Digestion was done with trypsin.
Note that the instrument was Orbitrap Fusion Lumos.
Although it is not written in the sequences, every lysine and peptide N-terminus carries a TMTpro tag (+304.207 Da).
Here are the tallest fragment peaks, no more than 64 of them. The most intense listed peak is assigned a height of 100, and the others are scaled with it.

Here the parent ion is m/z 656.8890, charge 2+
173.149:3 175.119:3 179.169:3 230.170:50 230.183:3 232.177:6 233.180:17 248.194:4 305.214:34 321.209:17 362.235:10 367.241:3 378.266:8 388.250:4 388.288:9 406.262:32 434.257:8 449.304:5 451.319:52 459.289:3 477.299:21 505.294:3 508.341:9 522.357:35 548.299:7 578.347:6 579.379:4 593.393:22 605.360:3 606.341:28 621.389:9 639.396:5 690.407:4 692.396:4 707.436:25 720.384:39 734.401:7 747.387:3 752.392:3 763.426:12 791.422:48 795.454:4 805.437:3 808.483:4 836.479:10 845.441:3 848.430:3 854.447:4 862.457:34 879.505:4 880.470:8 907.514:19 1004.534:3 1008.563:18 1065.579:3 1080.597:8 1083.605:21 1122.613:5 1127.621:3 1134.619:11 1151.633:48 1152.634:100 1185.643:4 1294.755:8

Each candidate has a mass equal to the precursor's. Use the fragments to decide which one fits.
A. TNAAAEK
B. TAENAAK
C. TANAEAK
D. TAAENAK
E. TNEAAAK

B, namely TAENAAK. Matches (b and y ions) = 4 for A, 12 for B, 8 for C, 8 for D and 8 for E.

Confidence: 0.99
Interpreted peaks:
mz,ion
305.214,intact tag
378.266,a1
406.262,b1
449.304,a2
451.319,y1
459.289,b2-18
477.299,b2
522.357,y2
578.347,a3
593.393,y3
606.341,b3
690.407,y4-17
707.436,y4
720.384,b4
763.426,a5
791.422,b5
836.479,y5
862.457,b6
907.514,y6